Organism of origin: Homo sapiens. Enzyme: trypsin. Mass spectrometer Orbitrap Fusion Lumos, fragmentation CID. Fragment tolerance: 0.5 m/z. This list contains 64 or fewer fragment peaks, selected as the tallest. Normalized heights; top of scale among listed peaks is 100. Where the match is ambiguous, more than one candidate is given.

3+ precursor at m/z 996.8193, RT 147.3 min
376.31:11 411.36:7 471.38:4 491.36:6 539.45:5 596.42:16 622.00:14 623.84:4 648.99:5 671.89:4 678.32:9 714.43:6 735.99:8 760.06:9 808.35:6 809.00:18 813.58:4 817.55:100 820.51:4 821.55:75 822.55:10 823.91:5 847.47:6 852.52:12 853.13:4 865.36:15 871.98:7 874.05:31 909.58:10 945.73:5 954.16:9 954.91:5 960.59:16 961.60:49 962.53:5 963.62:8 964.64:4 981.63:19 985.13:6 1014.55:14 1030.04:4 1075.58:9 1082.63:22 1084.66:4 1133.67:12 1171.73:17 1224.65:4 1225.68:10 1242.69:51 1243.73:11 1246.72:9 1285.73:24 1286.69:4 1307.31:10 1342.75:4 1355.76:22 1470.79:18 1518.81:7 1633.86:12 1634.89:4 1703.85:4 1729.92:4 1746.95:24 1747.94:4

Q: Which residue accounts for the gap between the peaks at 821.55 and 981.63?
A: Spacing 160.08 -> cysteine (C) with carbamidomethylation, residue mass 160.03.

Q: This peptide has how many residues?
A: It has 22 residues.

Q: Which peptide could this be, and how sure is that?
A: (+229.16)-GALC(+57.02)DTNPLNGQYIC(+57.02)TC(+57.02)PQGYK(+229.16)
Certainty: 0.99
Alternative assignments: nothing close

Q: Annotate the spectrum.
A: 376.31 (y1); 539.45 (y2); 596.42 (y3); 821.55 (y5); 411.36 (y5++); 981.63 (y6); 491.36 (y6++); 1082.63 (y7); 1242.69 (y8); 622.00 (y8++); 1355.76 (y9); 678.32 (y9++); 1518.81 (y10); 760.06 (y10++); 823.91 (y11++); 1703.85 (y12); 852.52 (y12++); 909.58 (y13++); 1014.55 (y15++); 471.38 (b3); 847.47 (b6); 961.60 (b7); 1171.73 (b9); 1285.73 (b10); 1342.75 (b11); 671.89 (b11++); 1470.79 (b12); 735.99 (b12++); 1633.86 (b13); 817.55 (b13++); 1746.95 (b14); 874.05 (b14++); 954.16 (b15++); 1084.66 (b17++); 963.62 (y6-H2O); 1224.65 (y8-H2O); 1729.92 (b14-NH3); 1075.58 (b17-H2O++); 1225.68 (b20++ or y8-NH3); 1307.31 (b21++ or y20-H2O++); 822.55 (y5 M+1); 962.53 (b7 M+1); 1243.73 (y8 M+1); 1286.69 (b10 M+1); 1634.89 (b13 M+1); 1747.94 (b14 M+1)

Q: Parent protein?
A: Neurogenic locus notch homolog protein 2 (NOTCH2, Q04721), residues 387 to 408.

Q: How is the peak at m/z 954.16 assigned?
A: m/z 954.16 is assigned as b15++, that is, the first 15 residues (GALCDTNPLNGQYIC), charge 2+.